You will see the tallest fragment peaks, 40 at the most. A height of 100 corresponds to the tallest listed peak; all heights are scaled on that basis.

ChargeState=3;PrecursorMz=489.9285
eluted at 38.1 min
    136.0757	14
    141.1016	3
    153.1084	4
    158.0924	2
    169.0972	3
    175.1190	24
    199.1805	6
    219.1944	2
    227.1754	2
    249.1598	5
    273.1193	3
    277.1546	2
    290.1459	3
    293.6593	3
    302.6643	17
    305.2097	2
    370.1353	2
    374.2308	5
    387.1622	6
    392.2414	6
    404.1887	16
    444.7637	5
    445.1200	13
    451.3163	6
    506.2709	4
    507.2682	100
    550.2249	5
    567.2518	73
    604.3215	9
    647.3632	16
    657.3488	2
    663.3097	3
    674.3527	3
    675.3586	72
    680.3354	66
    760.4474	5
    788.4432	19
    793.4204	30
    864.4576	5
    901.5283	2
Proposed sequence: [+304.2054]-SDPAILYNDR (confidence 99%)
Formula: C57[13C]7H102N17[15N]O21
Precursor error: -2.4 ppm
Cleavages seen: 9 of 9
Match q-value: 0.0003
Observed mass: 1466.764 Da
Residues the ladder does not order: none
Peak labels: y1 = 175.1190, y2 = 290.1459, y3 = 404.1887, y4 = 567.2518, y5 = 680.3354, y6 = 793.4204, y7 = 864.4576, b1 = 392.2414, b2 = 507.2682, b3 = 604.3215, b4 = 675.3586, b5 = 788.4432, b6 = 901.5283, y1-NH3 = 158.0924, y2-NH3 = 273.1193, y3-NH3 = 387.1622, y4-NH3 = 550.2249, y5-NH3 = 663.3097, b4-H2O = 657.3488, a4 = 647.3632, a5 = 760.4474, internal PA-CO = 141.1016, internal PA = 169.0972, internal IL-CO = 199.1805, internal IL = 227.1754, internal LY-CO = 249.1598, internal LY = 277.1546, imm Y = 136.0757, cleaved tag = 305.2097

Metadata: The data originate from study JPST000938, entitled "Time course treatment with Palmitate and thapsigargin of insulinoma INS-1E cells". Sample source (organism): Rattus rattus. Protease for the digest: trypsin. Instrument used: LTQ Orbitrap Velos. Fragmentation used: HCD.